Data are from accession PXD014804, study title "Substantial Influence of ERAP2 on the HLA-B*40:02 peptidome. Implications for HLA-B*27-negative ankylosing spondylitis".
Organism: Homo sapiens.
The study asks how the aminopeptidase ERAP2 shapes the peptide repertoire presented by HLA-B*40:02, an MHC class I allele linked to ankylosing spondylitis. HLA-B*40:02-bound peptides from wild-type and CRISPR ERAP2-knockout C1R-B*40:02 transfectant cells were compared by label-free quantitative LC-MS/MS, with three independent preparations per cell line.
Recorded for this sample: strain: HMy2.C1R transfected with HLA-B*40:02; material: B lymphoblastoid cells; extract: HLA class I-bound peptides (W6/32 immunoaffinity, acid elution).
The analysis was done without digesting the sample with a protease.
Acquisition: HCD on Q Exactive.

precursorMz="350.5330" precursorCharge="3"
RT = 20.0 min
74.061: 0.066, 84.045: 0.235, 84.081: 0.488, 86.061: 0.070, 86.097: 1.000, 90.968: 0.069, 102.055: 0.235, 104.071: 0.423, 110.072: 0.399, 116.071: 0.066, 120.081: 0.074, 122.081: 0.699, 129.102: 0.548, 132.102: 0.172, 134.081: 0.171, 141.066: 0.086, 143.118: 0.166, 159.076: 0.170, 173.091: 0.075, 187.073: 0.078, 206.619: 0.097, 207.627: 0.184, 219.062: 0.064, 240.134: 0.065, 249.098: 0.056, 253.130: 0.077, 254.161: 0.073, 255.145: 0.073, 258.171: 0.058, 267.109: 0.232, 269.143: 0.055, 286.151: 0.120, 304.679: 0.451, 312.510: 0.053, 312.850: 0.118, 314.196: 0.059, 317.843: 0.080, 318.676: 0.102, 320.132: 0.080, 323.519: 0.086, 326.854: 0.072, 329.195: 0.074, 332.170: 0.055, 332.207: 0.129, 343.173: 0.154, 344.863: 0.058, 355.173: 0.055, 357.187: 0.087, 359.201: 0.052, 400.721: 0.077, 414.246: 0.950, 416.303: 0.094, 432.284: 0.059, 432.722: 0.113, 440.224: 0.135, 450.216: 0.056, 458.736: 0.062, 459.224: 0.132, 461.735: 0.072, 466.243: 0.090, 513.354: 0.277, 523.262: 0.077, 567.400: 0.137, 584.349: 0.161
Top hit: HEAKGLPRAA, 90%
PTMs: none | Formula: C45H76N16O13 | Monoisotopic mass: 1048.5778 Da | Precursor mass error: -0.6 ppm | Share of listed intensity explained: 41% | Backbone bonds with an ion: 4 of 9 | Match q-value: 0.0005 | Source protein: RAS protein activator like-3 (RASAL3, Q86YV0) | Order not fixed by the main ion series: H1-E2, A3-K4, P7-A10
Peak annotations: y4 = 414.246 | y4²⁺ = 207.627 | y6 = 584.349 | b2 = 267.109 | b4 = 466.243 | b5 = 523.262 | b6²⁺ = 318.676 | b2-H2O = 249.098 | b3-H2O = 320.132 | b5-H2O²⁺ = 253.130 | imm E-H2O = 84.045 | imm K-NH3 = 84.081 | imm L/I = 86.097 | imm E = 102.055 | imm H = 110.072